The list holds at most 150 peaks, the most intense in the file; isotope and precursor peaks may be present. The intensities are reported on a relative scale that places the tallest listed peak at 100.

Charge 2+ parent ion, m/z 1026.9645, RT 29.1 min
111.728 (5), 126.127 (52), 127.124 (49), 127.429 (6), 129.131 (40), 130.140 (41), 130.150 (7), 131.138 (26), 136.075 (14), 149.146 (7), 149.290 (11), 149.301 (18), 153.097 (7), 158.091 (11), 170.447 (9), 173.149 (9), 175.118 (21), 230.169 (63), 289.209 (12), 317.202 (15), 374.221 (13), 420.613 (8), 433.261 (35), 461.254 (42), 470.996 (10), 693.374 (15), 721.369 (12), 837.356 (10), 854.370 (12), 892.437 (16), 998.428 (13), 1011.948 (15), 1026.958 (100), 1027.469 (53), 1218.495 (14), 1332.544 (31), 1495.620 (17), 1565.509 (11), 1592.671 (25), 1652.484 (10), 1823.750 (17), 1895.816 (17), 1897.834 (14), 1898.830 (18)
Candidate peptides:
  [TMT6plex]-SGSPYGGGYGSGGGSGGYGSR	99%
Mods: a TMT 6/10/11-plex tag on the N-terminus
Molecular formula: C83[13C]4H126N25[15N]O32
Explained intensity: 73%
Bonds covered: 10 of 20
Neutral mass: 2051.914 Da
Peptide ends: one end was not made by the enzyme
Stretches of unproven order: G10-S11, G12-S20
What each peak is: 1026.958 = parent++, 230.169 = cleaved tag, 126.127 = reporter ion, 127.124 = reporter ion, 461.254 = b3, 130.140 = reporter ion, 129.131 = reporter ion, 433.261 = a3, 1332.544 = y16, 131.138 = reporter ion, 1592.671 = y18, 175.118 = y1, 1495.620 = y17, 892.437 = b8, 693.374 = a5, 317.202 = b1, 1218.495 = y14, 136.075 = imm. Y, 374.221 = b2, 998.428 = y12, 854.370 = y10, 721.369 = b5, 289.209 = a1, 158.091 = y1-NH3, 837.356 = y10-NH3

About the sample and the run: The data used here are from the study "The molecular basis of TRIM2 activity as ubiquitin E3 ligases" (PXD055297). Organisms in this study: Homo sapiens and Mus musculus. Protease: trypsin. Fragmentation: HCD.